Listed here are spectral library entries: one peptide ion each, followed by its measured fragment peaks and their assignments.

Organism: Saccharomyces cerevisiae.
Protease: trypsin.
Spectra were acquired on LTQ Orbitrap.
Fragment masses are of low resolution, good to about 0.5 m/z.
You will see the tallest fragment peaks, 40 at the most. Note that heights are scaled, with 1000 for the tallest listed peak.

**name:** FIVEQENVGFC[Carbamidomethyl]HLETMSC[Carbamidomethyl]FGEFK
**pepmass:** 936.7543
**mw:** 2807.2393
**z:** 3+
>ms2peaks
mz 743.66; intensity 89; ion y12 2+
mz 746.36; intensity 43; ion b6
mz 774.15; intensity 50
mz 823.68; intensity 136; ion y13 2+
mz 844.36; intensity 82
mz 850.34; intensity 160; ion y21 3+
mz 851.92; intensity 62; ion b14 2+
mz 855.00; intensity 93
mz 860.86; intensity 172
mz 874.40; intensity 120; ion y7
mz 883.58; intensity 58
mz 895.76; intensity 84
mz 896.61; intensity 44
mz 897.27; intensity 199; ion y14 2+
mz 916.49; intensity 52; ion y15-H2O 2+
mz 918.56; intensity 118
mz 924.60; intensity 51
mz 925.70; intensity 714; ion y15 2+
mz 959.54; intensity 67; ion b8
mz 974.99; intensity 143; ion y16 2+
mz 1005.60; intensity 56
mz 1016.58; intensity 51; ion b9
mz 1032.23; intensity 252; ion y17 2+
mz 1074.31; intensity 130
mz 1075.27; intensity 58
mz 1087.74; intensity 64
mz 1096.84; intensity 230; ion y18 2+
mz 1106.49; intensity 117; ion y9
mz 1117.29; intensity 52
mz 1152.18; intensity 249
mz 1160.49; intensity 134; ion y19 2+
mz 1161.14; intensity 78
mz 1210.78; intensity 51
mz 1216.36; intensity 209
mz 1225.32; intensity 559; ion y20 2+
mz 1235.51; intensity 65; ion y10
mz 1258.33; intensity 43
mz 1265.79; intensity 71
mz 1266.50; intensity 47
mz 1274.88; intensity 1000; ion y21 2+
$$$$
Match confidence: 99%